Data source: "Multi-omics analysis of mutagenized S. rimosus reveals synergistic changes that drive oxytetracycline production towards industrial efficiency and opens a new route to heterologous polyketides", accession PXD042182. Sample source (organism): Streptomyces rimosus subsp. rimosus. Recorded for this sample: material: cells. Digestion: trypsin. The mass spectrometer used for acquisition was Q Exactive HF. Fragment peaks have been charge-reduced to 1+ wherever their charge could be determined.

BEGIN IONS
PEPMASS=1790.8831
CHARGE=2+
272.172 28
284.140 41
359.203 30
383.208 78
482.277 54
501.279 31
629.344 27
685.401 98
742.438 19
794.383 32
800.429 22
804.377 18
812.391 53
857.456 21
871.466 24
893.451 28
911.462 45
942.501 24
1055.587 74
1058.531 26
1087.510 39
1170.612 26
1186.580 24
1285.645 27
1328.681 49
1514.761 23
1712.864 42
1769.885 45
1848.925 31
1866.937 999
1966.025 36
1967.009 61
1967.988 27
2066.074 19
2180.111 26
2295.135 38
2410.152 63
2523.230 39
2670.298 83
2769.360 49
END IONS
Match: AADATPWVVFLDDDVVPGPTWGTDLAADLAAASPR
How sure: 0.99
Elemental formula: C162H242N40O52
Theoretical neutral mass: 3579.7522 Da
Precursor mass error: -0.1 ppm
Protein: Glycosyl transferase family 2 (SRIMR7_08420, A0ABY3YVV1)
Annotation:
y2	272.172
y3	359.203
y5	501.279
y7	685.401
y8	800.429
y9	871.466
y10	942.501
y11	1055.587
y12	1170.612
y14	1328.681
y15	1514.761
y17	1712.864
y18	1769.885
y19	1866.937
y22	2180.111
y23	2295.135
y24	2410.152
y25	2523.230
y26	2670.298
y27	2769.360
b8	812.391
b9	911.462
b10	1058.531
y19-H2O	1848.925
b8-H2O	794.383
b9-H2O	893.451
internal PW	284.140
internal PWV	383.208
internal PWVV	482.277
internal PWVVF	629.344